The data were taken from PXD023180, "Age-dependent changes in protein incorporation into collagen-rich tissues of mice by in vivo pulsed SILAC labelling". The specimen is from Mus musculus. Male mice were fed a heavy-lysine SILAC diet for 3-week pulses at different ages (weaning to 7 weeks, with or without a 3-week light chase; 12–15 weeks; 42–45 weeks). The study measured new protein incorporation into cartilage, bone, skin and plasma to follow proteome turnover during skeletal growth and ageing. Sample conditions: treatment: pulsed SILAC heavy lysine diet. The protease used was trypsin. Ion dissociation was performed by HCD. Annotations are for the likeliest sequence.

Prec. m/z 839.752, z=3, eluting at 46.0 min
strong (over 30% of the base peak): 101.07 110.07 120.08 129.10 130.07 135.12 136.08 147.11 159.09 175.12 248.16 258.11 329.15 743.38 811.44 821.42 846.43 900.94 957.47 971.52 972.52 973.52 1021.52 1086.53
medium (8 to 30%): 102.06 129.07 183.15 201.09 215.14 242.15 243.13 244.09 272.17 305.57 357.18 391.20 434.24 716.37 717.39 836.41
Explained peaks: 101.07 [a2] | 102.06 [Imm-E] | 120.08 [Imm-F] | 129.07 [b2] | 129.10 [y1-H2O] | 147.11 [y1] | 159.09 [Imm-W] | 201.09 [int. EA] | 215.14 [int. LE-CO] | 243.13 [int. LE] | 248.16 [y2] | 258.11 [b3] | 329.15 [b4] | 434.24 [y3] | 716.37 [b14^2] | 717.39 [b7] | 743.38 [y13^2] | 836.41 [y15^2] | 846.43 [b8] | 900.94 [y16^2] | 957.47 [y17^2] | 1021.52 [y18^2] | 1086.53 [y9]
Possible peptides:
- AGEAFKLEADVSGRPPPTMEWTK | 99%
Mods: none | Formula: C112H173N29O35S | Cleavages seen: 12 of 22 | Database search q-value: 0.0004 | Source protein: Titin (Ttn, A2ASS6) | Organism: Mus musculus | Residues whose order the peaks leave open: A1-G2, A9-D10, V11-R14, P15-E20